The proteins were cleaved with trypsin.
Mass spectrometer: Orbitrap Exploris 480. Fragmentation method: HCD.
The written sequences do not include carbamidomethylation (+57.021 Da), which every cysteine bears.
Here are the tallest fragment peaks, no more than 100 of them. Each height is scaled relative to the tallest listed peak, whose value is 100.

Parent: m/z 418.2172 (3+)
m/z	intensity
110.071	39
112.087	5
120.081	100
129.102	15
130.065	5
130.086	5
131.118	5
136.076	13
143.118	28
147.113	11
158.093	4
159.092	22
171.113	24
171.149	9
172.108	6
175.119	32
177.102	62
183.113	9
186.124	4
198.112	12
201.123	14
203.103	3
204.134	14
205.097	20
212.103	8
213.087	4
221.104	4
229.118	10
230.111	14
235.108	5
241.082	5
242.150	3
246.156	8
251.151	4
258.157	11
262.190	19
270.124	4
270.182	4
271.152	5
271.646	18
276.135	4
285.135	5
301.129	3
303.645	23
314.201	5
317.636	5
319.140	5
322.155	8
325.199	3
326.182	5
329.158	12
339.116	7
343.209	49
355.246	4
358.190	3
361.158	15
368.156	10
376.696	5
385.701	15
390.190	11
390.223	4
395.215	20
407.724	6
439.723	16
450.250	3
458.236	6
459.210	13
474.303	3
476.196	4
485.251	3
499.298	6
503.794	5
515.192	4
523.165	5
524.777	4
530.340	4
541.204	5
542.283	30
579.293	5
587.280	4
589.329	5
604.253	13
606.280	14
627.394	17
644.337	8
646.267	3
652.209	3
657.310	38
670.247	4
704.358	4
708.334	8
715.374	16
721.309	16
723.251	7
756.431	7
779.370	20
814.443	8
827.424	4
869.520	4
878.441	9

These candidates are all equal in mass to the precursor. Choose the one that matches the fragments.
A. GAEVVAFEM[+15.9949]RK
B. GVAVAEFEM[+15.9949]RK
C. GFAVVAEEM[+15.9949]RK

Answer: C

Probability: 99%
Fragment matches: Imm-F 120.08, a2+ 177.10, y6+ 779.37, b2+ 205.10, y6-CH4SO+ 715.37, y7++ 439.72, y1-H2O+ 129.10, y6++ 390.19, y1+ 147.11, y7+ 878.44, y5+ 708.33, y5-CH4SO+ 644.34, y7-CH4SO+ 814.44, y7-CH4SO++ 407.72, y1-NH3+ 130.09, y4+ 579.29, Imm-R-NH3 112.09, int AVV 270.18, y9++ 524.78, b3+ 276.14, y6-CH4SO++ 358.19, y3+ 450.25
Apparently also in the isolation window: TEHM[+15.9949]FMDPAR, 3+, precursor 417.51. Ions: y1+ 175.12, y2+ 246.16, y3+ 343.21, b3+ 368.16, y4+ 458.24, b4+ 515.19